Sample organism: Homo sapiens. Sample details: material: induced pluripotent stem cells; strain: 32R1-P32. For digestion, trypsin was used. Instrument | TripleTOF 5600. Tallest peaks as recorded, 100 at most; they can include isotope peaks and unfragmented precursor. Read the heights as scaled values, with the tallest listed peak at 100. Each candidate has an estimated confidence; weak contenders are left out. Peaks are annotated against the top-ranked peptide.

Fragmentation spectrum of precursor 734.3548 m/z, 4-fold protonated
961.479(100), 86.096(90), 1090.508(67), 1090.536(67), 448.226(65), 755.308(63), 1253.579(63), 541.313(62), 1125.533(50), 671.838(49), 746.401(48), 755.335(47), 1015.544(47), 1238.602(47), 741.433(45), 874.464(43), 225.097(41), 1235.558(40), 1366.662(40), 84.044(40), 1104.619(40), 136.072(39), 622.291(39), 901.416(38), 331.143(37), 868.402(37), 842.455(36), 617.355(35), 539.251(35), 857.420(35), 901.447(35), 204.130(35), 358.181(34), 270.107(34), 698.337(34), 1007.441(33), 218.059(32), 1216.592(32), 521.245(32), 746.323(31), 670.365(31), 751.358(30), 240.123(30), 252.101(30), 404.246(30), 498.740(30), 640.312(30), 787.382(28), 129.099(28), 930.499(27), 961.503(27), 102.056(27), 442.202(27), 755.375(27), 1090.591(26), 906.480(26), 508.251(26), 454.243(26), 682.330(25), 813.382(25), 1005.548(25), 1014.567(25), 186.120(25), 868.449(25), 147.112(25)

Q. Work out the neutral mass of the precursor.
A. Take the m/z, subtract 1.00728, multiply what remains by 4, and you get 2933.390 Da.

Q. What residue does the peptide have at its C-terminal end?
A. Lysine, i.e. K.

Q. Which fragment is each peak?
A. 84.044: imm. E-H2O; 86.096: imm. L/I; 102.056: imm. E; 147.112: y1; 331.143: internal LGC[Carbamidomethyl]; 498.740: b10^2; 521.245: b6-H2O; 539.251: b6; 617.355: y5; 622.291: b7-H2O; 640.312: b7; 746.401: y6; 755.335: b8; 857.420: y7-NH3; 868.402: b9; 874.464: y7; 961.479: y8; 1090.536: y9; 1125.533: b11; 1235.558: y10-H2O; 1238.602: b12; 1253.579: y10; 1366.662: y11

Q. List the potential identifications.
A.
- GGHSTVTDLQELLGC[Carbamidomethyl]LYESQEEELVK (confident, 99%)

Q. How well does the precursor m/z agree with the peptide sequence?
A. The calculated m/z is 734.3564, so the error is -2.2 ppm.

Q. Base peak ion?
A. For m/z 961.479, the assignment is y8: the last 8 residues (SQEEELVK), charge 1+.

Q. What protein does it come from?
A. NACHT, LRR and PYD domains-containing protein 2 (NLRP2, Q9NX02), residues 594 to 619.